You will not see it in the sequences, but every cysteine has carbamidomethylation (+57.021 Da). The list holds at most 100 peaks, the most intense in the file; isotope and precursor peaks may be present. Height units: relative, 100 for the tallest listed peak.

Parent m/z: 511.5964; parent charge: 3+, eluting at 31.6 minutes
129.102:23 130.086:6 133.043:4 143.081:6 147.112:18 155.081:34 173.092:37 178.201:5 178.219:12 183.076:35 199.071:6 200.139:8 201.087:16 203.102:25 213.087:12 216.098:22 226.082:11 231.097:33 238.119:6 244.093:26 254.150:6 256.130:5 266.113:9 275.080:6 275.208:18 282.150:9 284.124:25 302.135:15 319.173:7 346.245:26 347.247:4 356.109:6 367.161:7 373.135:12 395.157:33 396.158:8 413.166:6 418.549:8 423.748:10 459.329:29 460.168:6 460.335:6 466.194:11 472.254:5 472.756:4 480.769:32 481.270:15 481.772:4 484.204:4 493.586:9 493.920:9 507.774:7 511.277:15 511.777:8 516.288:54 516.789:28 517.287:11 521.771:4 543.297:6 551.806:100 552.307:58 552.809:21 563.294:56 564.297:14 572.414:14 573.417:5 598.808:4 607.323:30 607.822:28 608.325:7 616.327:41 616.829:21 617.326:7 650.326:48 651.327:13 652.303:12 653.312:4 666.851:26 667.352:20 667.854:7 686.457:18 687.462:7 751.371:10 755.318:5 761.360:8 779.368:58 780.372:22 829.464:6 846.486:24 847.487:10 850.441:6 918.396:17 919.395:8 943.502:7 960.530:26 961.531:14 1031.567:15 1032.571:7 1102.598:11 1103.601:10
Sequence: EATEAANCNLLAKK
Confidence in the match: 99%
Modifications: only the fixed ones
Elemental formula: C63H109N19O23S
Precursor mass error: +0.6 ppm
Intensity explained: 65%
Bond coverage: 12 of 13
Residues whose order the peaks leave open: E1-A2
Marked peaks:
ion	m/z
y1-H2O+	129.102
y1-NH3+	130.086
immonium C(cam)	133.043
int AA	143.081
y1+	147.112
a2+	173.092
b2-H2O+	183.076
int AK	200.139
b2+	201.087
int TE-CO	203.102
int TE-H2O	213.087
int TE	231.097
int NC	275.080
y2+	275.208
b3-H2O+	284.124
b3+	302.135
y3+	346.245
y3+ isotope	347.247
b4-H2O+	413.166
y7++	423.748
y4+	459.329
y4+ isotope	460.335
y8-NH3++	472.254
y8-NH3++ isotope	472.756
y8++	480.769
y8++ isotope	481.270
y8++ 2nd isotope	481.772
b5-H2O+	484.204
y9-NH3++	507.774
y9++	516.288
y9++ isotope	516.789
y9++ 2nd isotope	517.287
y10-NH3++	543.297
y10++	551.806
y10++ isotope	552.307
y10++ 2nd isotope	552.809
y5+	572.414
y5+ isotope	573.417
y11-H2O++	607.323
y11-H2O++ isotope	607.822
y11-H2O++ 2nd isotope	608.325
y11++	616.327
y11++ isotope	616.829
y11++ 2nd isotope	617.326
y12++	666.851
y12++ isotope	667.352
y12++ 2nd isotope	667.854
y6+	686.457
y6+ isotope	687.462
y7-NH3+	829.464
y7+	846.486
y7+ isotope	847.487
y8-NH3+	943.502
y8+	960.530
y8+ isotope	961.531
y9+	1031.567
y9+ isotope	1032.571
y10+	1102.598
y10+ isotope	1103.601

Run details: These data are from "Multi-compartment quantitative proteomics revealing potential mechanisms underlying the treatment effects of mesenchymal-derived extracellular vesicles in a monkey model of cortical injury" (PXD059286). Source organism: Macaca mulatta. Experimental condition: material: depleted plasma; health: cortical injury of primary motor cortex; time: 14 days after injury (before second infusion). The digestion used trypsin. Instrument and fragmentation method: Orbitrap Fusion Lumos, HCD.